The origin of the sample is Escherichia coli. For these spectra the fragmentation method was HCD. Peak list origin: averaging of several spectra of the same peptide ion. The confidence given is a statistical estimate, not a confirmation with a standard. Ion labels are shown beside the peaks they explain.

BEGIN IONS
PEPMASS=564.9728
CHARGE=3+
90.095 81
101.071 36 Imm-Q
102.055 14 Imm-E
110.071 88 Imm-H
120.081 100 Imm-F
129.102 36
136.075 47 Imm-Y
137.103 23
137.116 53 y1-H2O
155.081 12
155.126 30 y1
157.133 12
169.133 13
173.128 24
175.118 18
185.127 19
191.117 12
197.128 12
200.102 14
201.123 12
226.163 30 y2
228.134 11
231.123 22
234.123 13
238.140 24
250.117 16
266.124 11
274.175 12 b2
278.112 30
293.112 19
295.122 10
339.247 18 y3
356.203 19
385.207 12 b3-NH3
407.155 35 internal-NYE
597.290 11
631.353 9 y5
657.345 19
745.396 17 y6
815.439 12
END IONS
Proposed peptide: K(+8.01)HQFAQSLNYEIAK(+8.01) [0.90]
Elemental formula: C64[13C]12H117N17[15N]4O22
Monoisotopic mass: 1691.8966 Da
Explained intensity: 50%
Backbone bonds with an ion: 6 of 13
Residues whose order the peaks leave open: K1-H2, Q3-L8, Y10-E11